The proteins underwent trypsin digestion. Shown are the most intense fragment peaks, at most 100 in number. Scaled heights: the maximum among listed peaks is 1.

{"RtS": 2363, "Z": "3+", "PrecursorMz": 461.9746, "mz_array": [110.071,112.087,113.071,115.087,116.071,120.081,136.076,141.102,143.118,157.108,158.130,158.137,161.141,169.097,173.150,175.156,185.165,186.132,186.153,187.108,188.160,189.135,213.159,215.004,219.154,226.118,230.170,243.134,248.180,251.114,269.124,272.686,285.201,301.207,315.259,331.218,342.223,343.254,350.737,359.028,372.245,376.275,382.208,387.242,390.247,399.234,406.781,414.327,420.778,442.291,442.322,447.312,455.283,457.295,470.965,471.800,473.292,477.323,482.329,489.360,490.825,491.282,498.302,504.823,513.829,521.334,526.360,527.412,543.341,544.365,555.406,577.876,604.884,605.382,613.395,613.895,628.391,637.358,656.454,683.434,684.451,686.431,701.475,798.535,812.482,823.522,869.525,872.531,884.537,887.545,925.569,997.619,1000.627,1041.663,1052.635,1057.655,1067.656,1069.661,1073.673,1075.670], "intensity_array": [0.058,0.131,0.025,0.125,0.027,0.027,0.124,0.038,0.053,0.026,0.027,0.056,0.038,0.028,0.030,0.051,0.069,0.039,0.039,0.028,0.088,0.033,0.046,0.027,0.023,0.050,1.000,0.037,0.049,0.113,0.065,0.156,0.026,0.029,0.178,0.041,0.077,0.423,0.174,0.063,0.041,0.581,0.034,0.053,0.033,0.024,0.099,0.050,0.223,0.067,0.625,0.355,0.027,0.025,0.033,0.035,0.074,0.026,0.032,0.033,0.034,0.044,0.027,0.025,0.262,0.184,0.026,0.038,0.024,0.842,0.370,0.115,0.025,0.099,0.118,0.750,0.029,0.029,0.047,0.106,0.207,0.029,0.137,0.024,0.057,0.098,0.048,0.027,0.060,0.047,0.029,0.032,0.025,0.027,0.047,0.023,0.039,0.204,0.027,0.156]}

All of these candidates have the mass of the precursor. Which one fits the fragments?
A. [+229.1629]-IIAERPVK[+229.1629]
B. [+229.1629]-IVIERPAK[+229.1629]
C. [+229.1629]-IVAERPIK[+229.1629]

The answer is B.

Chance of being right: 0.99
Annotation: 112.087 (Imm-R-NH3); 141.102 (internal PA-CO); 169.097 (internal PA); 185.165 (internal VI-CO); 213.159 (internal VI); 230.170 (intact tag); 243.134 (internal IE); 272.686 (y3++); 315.259 (a1); 342.223 (y4-NH3++); 343.254 (b1); 350.737 (y4++); 376.275 (y1); 399.234 (internal IER); 414.327 (a2); 420.778 (b5++); 442.322 (b2); 447.312 (y2); 471.800 (y6++); 498.302 (internal VIER); 504.823 (b7++); 521.334 (y7++); 527.412 (a3); 544.365 (y3); 555.406 (b3); 656.454 (a4); 683.434 (y4-NH3); 684.451 (b4); 812.482 (y5-NH3); 823.522 (b5-NH3); 925.569 (y6-NH3); 1041.663 (y7)